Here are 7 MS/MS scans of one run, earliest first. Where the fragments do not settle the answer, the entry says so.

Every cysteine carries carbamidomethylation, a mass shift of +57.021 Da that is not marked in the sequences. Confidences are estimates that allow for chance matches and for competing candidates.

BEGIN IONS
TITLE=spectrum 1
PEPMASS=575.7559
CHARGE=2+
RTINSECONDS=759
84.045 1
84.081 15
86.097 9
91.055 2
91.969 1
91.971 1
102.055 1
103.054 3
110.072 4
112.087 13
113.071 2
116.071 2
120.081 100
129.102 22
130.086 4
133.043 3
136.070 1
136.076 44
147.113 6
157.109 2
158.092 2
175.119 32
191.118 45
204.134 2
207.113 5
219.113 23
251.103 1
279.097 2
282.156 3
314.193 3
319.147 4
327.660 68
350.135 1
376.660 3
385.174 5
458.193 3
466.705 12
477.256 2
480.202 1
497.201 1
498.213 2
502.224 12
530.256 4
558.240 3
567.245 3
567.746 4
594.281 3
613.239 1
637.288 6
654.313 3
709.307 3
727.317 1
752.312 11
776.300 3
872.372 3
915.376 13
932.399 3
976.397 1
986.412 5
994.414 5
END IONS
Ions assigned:
- y1, 175.119
- y4, 654.313
- y4++, 327.660
- y5++, 385.174
- y6, 932.399
- y6++, 466.705
- y7++, 502.224
- b2, 219.113
- b4, 497.201
- b7, 976.397
- y1-H2O, 157.109
- y1-NH3, 158.092
- y2-NH3, 314.193
- y3-NH3, 477.256
- y4-NH3, 637.288
- y4-NH3++, 319.147
- y5-NH3, 752.312
- y5-NH3++, 376.660
- y6-NH3, 915.376
- y6-NH3++, 458.193
- y7-NH3, 986.412
- a2, 191.118
- parent-NH3++, 567.245
- internal YD-CO, 251.103
- internal YD, 279.097
- internal AYD, 350.135
- internal CYR, 480.202
- imm. R-NH3, 112.087
- imm. F, 120.081
- imm. C(cam), 133.043
- imm. Y, 136.076
- parent-NH3++ isotope, 567.746
Peptide call: FAYDCYRR, probability 80%

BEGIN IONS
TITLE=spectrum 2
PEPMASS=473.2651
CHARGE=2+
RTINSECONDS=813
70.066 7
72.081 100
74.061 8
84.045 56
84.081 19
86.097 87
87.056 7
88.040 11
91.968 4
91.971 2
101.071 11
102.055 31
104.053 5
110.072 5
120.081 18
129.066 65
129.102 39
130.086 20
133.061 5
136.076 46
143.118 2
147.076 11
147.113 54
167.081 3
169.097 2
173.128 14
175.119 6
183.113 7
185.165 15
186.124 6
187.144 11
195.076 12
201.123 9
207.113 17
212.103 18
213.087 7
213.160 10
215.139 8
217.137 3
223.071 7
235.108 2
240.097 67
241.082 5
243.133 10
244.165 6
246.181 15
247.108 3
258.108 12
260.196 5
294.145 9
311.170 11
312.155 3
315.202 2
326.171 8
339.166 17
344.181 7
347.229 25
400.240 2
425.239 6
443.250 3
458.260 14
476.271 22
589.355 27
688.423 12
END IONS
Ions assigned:
- y1, 147.113
- y2, 246.181
- y3, 347.229
- y4, 476.271
- y5, 589.355
- y6, 688.423
- b2, 258.108
- y1-H2O, 129.102
- y1-NH3, 130.086
- y4-H2O, 458.260
- b2-H2O, 240.097
- b2-NH3, 241.082
- b3-H2O, 339.166
- a1, 102.055
- internal TV-CO, 173.128
- internal TV-H2O, 183.113
- internal VL-CO, 185.165
- internal TV, 201.123
- internal VL, 213.160
- internal LE-CO, 215.139
- internal LE, 243.133
- internal LET-H2O, 326.171
- internal LET, 344.181
- internal VLET, 443.250
- imm. V, 72.081
- imm. T, 74.061
- imm. E-H2O, 84.045
- imm. K-NH3, 84.081
- imm. L/I, 86.097
- imm. Q, 101.071
Peptide call: EQVLETVK, probability 90%

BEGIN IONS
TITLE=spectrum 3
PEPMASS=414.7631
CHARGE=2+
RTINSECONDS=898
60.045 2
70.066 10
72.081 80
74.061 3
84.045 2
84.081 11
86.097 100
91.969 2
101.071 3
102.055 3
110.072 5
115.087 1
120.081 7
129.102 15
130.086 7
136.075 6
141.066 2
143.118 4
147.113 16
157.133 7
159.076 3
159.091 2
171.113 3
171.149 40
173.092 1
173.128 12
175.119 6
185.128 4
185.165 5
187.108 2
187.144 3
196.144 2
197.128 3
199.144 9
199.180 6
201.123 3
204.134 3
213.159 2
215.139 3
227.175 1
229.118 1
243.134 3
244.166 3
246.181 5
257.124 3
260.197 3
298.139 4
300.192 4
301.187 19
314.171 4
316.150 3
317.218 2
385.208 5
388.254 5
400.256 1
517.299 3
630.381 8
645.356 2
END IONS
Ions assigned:
- y1, 147.113
- y2, 246.181
- y3, 317.218
- y4, 388.254
- y5, 517.299
- y6, 630.381
- b2, 199.144
- y1-H2O, 129.102
- y1-NH3, 130.086
- y3-NH3, 300.192
- a2, 171.149
- internal AV-CO, 143.118
- internal AV, 171.113
- internal VL-CO, 185.165
- internal VL, 213.159
- internal LE-CO, 215.139
- internal LE, 243.134
- internal LEA, 314.171
- internal LEAA, 385.208
- imm. V, 72.081
- imm. E-H2O, 84.045
- imm. K-NH3, 84.081
- imm. L/I, 86.097
- imm. E, 102.055
Peptide call: VVLEAAVK, probability 95%

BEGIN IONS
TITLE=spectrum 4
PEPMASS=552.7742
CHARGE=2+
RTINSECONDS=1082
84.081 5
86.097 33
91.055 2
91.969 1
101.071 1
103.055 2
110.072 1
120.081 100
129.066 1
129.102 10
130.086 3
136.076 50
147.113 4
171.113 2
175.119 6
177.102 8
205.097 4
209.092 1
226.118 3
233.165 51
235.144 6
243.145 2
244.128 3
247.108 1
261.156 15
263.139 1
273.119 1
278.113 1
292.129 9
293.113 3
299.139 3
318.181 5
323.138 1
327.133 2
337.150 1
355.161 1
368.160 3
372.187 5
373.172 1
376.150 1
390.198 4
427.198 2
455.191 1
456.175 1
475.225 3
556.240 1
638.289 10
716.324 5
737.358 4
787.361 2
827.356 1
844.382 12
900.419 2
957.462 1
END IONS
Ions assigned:
- y1, 147.113
- y3, 390.198
- y5, 716.324
- y6, 787.361
- y8, 957.462
- b2, 261.156
- b3, 318.181
- b7, 844.382
- y1-H2O, 129.102
- y1-NH3, 130.086
- y2-H2O, 243.145
- y2-NH3, 244.128
- y3-H2O, 372.187
- y3-NH3, 373.172
- y7-NH3, 827.356
- a2, 233.165
- internal GA-CO, 101.071
- internal GA, 129.066
- internal LG, 171.113
- internal GAY, 292.129
- internal YE, 293.113
- internal YY-CO, 299.139
- internal YY, 327.133
- internal GAYY, 455.191
- internal YYE, 456.175
- imm. K-NH3, 84.081
- imm. L/I, 86.097
- imm. F, 120.081
- imm. Y, 136.076
Peptide call: FLGAYYENK, probability 95%

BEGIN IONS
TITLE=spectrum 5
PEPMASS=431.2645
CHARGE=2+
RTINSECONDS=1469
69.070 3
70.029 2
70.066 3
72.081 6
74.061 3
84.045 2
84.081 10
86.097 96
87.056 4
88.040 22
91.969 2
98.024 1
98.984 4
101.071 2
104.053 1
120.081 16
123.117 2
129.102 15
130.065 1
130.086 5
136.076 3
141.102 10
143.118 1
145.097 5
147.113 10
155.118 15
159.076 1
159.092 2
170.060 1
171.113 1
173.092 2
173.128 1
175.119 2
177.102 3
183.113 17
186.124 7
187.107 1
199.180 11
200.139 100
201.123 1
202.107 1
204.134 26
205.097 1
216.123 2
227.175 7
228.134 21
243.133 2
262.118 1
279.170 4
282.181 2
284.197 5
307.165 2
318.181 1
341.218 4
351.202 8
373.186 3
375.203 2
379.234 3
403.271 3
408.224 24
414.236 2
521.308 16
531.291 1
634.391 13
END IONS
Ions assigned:
- y1, 147.113
- y2, 204.134
- y3, 351.202
- y4, 408.224
- y5, 521.308
- y6, 634.391
- b2, 228.134
- b3, 341.218
- y1-H2O, 129.102
- y1-NH3, 130.086
- y2-H2O, 186.124
- y2-NH3, 187.107
- a1, 87.056
- a2, 200.139
- internal IG-CO, 143.118
- internal IG, 171.113
- internal GF-CO, 177.102
- internal II-CO, 199.180
- internal GF, 205.097
- internal II, 227.175
- internal GFG, 262.118
- internal IIG, 284.197
- internal IGF, 318.181
- internal IGFG, 375.203
- imm. K-NH3, 84.081
- imm. L/I, 86.097
- imm. F, 120.081
Peptide call: NIIIGFGK, probability 95%

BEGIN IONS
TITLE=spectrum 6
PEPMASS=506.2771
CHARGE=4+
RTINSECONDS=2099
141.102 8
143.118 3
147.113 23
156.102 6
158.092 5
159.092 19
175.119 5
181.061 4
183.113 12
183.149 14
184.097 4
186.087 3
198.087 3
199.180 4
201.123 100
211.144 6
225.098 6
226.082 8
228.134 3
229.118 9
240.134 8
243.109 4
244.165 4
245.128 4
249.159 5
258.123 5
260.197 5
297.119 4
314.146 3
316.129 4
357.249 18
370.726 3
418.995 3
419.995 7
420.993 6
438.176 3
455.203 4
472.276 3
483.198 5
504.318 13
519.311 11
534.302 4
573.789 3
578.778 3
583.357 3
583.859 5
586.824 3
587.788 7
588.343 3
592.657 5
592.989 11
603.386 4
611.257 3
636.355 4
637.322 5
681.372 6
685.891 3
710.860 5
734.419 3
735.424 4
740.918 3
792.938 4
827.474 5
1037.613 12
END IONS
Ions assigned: nothing assigned
Peptide call: unidentified

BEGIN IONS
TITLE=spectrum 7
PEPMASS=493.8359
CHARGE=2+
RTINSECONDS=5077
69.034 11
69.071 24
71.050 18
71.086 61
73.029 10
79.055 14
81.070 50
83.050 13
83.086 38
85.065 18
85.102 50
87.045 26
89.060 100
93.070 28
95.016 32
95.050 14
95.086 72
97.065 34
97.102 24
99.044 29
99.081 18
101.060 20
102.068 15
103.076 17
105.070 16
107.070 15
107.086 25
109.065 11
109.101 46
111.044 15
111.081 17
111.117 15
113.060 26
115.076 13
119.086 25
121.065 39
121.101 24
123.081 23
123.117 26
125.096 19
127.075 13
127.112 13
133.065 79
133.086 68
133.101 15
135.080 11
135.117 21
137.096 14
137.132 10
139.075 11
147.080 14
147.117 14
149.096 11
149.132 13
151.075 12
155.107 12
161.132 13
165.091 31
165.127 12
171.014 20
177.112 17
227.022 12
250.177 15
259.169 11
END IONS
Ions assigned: nothing assigned
Peptide call: TTVLLAKLK, probability 45%

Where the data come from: The proteins were cleaved with trypsin. The peptide ions were fragmented by HCD; the mass spectrometer was Q Exactive.